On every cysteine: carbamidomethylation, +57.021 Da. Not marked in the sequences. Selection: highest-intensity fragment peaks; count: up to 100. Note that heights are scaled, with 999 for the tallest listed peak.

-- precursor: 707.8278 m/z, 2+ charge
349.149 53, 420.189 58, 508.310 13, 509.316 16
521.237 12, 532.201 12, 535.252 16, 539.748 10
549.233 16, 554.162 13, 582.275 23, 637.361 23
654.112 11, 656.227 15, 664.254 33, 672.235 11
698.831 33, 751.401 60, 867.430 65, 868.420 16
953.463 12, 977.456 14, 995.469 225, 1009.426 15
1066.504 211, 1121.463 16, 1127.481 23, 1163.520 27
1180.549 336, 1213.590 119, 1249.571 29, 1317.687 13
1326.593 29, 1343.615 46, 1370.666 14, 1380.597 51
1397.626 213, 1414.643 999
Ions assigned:
mz,ion
508.310,y3 +K[+86.0368]FK
637.361,y4 +E
751.401,y5 +N
995.469,y7 +ED
1066.504,y8 +A
1180.549,y9 +N
1343.615,y10 +Y
349.149,b3 +AYN
420.189,b4 +A
549.233,b5 +E
664.254,b6 +D
1121.463,b9 +NEK[+86.0368]
977.456,y7-H2O
1163.520,y9-NH3
582.275,y9-NH3++
1326.593,y10-NH3
532.201,b5-NH3
521.237,a5
698.831,precursor-H2O++
1414.643,precursor
Matches:
1) AYNAEDNEK[+86.0368]FK [0.90]
Calculated monoisotopic mass: 1413.6412 Da | Cleavages seen: 9 of 10 | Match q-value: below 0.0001 | Protein's organism: Mus musculus

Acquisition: Sample from Mus musculus. Conditions of this sample: material: kidney. Digested with trypsin. MS instrument: timsTOF Pro. Multiply charged fragments may be listed at their singly charged m/z, since the data were charge-deconvoluted.